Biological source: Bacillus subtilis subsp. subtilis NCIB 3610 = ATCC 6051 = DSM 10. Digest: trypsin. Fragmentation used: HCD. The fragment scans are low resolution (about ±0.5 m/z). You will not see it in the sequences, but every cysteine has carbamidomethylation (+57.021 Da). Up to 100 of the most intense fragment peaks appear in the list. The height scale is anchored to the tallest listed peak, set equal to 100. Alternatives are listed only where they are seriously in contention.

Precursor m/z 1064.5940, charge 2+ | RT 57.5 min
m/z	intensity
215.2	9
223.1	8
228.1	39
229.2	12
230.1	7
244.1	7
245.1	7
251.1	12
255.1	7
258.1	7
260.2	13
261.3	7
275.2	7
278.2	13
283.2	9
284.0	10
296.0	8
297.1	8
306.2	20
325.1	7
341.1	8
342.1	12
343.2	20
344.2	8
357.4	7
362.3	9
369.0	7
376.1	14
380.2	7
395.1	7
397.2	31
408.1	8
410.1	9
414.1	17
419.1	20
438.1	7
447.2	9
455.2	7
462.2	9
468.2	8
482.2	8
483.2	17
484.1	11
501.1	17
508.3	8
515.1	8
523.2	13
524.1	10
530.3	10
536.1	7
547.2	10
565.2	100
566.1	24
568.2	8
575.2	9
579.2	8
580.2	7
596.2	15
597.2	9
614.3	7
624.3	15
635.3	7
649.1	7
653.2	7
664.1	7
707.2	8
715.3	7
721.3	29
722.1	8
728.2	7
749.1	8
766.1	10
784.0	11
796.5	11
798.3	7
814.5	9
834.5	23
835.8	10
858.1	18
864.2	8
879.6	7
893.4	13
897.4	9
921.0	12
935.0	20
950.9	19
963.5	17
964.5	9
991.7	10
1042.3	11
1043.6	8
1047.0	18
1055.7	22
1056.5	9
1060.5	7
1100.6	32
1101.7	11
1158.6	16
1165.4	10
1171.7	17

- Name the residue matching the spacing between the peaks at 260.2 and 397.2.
  A difference of 137.0 is observed; it matches histidine (H), residue mass 137.1.

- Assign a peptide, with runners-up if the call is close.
  NLDASITSIIHEIGVPAHIK
Assignment confidence: confident
Also possible: none found

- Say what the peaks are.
  228.1 (b2), 260.2 (y2), 325.1 (b3-H2O), 343.2 (b3), 380.2 (y3-NH3), 397.2 (y3), 414.1 (b4), 468.2 (y4), 483.2 (b5-H2O), 501.1 (b5), 565.2 (y5), 566.1 (y5 isotope), 596.2 (b6-H2O), 614.3 (b6), 715.3 (b7), 721.3 (y7), 814.5 (y15²⁺), 834.5 (y8), 893.4 (y17²⁺), 897.4 (b9-H2O), 963.5 (y9), 964.5 (y9 isotope), 1055.7 (precursor-H2O²⁺), 1100.6 (y10), 1101.7 (y10 isotope)

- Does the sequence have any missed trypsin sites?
  No missed cleavages.

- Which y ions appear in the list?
  y2, y3, y4, y5, y7, y8, y9, y10, y15 and y17.

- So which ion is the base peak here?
  m/z 565.2, ion y5, the last 5 residues (PAHIK), charge 1+.